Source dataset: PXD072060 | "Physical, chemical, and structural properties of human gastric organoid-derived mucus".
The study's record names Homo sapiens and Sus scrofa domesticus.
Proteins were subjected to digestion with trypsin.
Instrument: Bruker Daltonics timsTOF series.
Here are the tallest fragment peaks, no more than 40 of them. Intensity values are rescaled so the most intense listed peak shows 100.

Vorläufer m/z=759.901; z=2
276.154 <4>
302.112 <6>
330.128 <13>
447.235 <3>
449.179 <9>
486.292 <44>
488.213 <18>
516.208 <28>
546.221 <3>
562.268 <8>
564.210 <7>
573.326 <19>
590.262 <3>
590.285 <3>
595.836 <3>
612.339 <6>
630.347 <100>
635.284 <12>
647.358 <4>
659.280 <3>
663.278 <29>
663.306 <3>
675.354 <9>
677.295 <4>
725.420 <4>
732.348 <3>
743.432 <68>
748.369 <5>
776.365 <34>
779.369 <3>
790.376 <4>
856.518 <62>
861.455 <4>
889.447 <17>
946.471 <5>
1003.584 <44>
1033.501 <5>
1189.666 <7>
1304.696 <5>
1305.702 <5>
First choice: DVDWFLLGSPIEK
Estimated confidence: 99%
Modifications: none; Formula: C72H107N15O21; Calculated monoisotopic mass: 1517.7766 Da; Cleavages seen: 9 of 12; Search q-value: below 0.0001; Protein match: Gastrokine-2 (GKN2, Q86XP6); Residues: 129-141; Organism: Homo sapiens
Assigned peaks: 276.154 y2; 486.292 y4; 573.326 y5; 630.347 y6; 743.432 y7; 856.518 y8; 1003.584 y9; 1189.666 y10; 1304.696 y11; 330.128 b3; 516.208 b4; 663.278 b5; 776.365 b6; 889.447 b7; 946.471 b8; 1033.501 b9; 612.339 y6-H2O; 725.420 y7-H2O; 488.213 a4; 635.284 a5; 748.369 a6; 861.455 a7; 302.112 DW internal; 449.179 DWF internal; 562.268 DWFL internal; 1305.702 y11 isotope